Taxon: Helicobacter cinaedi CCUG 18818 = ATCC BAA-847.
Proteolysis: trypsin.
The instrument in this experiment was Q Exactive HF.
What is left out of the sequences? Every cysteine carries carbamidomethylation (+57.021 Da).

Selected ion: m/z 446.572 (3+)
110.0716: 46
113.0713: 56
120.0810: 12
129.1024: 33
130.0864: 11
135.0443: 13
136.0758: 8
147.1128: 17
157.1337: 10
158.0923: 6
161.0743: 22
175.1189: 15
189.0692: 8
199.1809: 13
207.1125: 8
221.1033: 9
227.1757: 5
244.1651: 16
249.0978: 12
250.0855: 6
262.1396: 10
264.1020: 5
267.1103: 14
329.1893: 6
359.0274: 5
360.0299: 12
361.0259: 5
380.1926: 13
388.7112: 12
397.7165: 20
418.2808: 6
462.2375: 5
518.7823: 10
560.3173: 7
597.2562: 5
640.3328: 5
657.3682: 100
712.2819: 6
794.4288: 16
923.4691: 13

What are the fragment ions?
- Imm-H, 110.0716
- y1-NH3, 158.0923
- a2, 161.0743
- y1, 175.1189
- b2, 189.0692
- internal II-CO, 199.1809
- internal II, 227.1757
- internal EH-H2O, 249.0978
- internal EH, 267.1103
- y6++, 329.1893
- internal IEH, 380.1926
- y7-H2O++, 388.7112
- y7++, 397.7165
- y8++, 462.2375
- y9++, 518.7823
- y5, 560.3173
- y6, 657.3682
- y7, 794.4288
- y8, 923.4691

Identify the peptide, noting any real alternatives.
1. GMIIEHPNSAIR (0.99)

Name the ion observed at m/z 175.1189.
The ion at m/z 175.1189 is y1, corresponding to the last residue (R), charge 1+.

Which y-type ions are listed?
y1, y5, y6, y7, y8 and y9.

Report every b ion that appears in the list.
b2.

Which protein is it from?
Fumarate reductase flavoprotein subunit (frdA, A0AAI8MPC7), residues 603 to 614.